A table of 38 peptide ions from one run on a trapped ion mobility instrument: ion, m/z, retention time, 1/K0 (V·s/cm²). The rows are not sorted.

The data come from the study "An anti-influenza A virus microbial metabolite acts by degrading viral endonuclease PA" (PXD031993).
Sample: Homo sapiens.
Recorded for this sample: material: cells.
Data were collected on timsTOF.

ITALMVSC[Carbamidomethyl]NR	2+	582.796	31.9	0.888
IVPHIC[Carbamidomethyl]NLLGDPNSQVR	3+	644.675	50.1	0.886
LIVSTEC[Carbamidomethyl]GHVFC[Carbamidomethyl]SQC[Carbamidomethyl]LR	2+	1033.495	41.0	1.247
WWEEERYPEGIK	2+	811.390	39.3	1.071
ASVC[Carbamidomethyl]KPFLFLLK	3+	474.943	66.0	0.811
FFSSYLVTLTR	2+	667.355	70.1	0.971
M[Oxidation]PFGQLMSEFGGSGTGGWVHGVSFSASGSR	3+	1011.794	77.3	1.095
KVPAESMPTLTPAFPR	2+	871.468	50.4	1.114
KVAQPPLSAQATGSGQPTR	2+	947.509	16.0	1.145
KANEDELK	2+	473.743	6.9	0.832
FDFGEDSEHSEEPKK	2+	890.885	17.8	1.086
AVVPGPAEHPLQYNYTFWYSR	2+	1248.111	64.3	1.318
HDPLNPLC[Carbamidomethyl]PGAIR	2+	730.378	39.0	1.006
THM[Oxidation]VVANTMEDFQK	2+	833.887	24.8	1.058
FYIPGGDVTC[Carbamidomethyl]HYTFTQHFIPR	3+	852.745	62.3	1.081
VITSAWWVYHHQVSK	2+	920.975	38.5	1.202
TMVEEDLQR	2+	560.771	20.9	0.894
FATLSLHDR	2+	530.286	26.5	0.885
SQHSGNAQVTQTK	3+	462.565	5.9	0.763
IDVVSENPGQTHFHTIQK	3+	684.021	27.0	0.942
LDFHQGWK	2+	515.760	28.7	0.869
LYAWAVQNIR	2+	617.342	51.9	0.949
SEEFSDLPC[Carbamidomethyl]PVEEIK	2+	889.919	57.2	1.101
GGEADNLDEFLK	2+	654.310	52.1	0.958
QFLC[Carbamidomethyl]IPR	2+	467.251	44.4	0.818
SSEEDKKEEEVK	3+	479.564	6.4	0.775
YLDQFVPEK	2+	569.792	40.3	0.904
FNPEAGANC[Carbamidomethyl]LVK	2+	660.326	34.1	0.949
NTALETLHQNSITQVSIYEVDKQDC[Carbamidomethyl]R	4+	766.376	49.0	0.992
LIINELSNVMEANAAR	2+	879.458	69.0	1.113
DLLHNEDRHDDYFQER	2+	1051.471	28.3	1.176
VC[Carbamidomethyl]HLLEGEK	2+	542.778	12.9	0.882
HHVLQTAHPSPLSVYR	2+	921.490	20.7	1.164
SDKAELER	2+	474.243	7.9	0.798
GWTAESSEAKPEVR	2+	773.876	16.9	1.060
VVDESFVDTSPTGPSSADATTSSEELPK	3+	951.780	46.9	1.051
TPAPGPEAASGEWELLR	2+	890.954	58.5	1.144
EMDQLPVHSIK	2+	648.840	30.0	1.000